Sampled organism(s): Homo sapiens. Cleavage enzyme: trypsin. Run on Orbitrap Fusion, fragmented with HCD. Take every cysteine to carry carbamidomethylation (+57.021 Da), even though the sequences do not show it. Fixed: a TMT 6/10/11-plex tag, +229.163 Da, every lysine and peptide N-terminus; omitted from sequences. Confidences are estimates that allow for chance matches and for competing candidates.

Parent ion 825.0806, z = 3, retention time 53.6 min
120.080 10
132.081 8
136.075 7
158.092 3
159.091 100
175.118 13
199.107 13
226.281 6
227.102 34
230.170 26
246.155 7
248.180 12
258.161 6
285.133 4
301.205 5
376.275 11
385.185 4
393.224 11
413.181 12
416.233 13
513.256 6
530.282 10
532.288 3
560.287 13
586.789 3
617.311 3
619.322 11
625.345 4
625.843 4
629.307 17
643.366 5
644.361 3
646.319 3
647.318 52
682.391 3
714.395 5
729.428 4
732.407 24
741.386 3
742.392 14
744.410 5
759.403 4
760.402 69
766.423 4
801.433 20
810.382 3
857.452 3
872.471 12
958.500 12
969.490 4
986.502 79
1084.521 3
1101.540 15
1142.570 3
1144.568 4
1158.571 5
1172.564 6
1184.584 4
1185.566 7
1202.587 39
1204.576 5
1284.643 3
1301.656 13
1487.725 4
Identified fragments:
immonium F: 120.080
y1-NH3: 158.092
immonium W: 159.091
y1: 175.118
internal PE-CO: 199.107
internal PE: 227.102
tag ion: 230.170
y2: 246.155
internal HF: 285.133
b1: 301.205
y3: 393.224
internal PEW: 413.181
b2: 416.233
y4-NH3: 513.256
y4: 530.282
a4: 532.288
b4: 560.287
a5: 619.322
b5-H2O: 629.307
y5: 643.366
b5: 647.318
a6: 732.407
b6-H2O: 742.392
y6: 744.410
b6: 760.402
y7: 801.433
b7: 857.452
y8: 872.471
a8: 958.500
y9-NH3: 969.490
b8: 986.502
y10-NH3: 1084.521
y10: 1101.540
b9: 1172.564
y11-H2O: 1184.584
y11-NH3: 1185.566
y11: 1202.587
y12: 1301.656
b12: 1487.725
Peptide call: ADGSSLPEWVTDNAGTLHFAR (99%)
Chemical formula: C106[13C]4H166N29[15N]O35
Theoretical neutral mass: 2472.2236 Da
Error: -1.5 ppm
Bonds covered: 19 of 20
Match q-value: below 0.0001
Protein match: Inactive tyrosine-protein kinase 7 (PTK7, Q13308)
Organism: Homo sapiens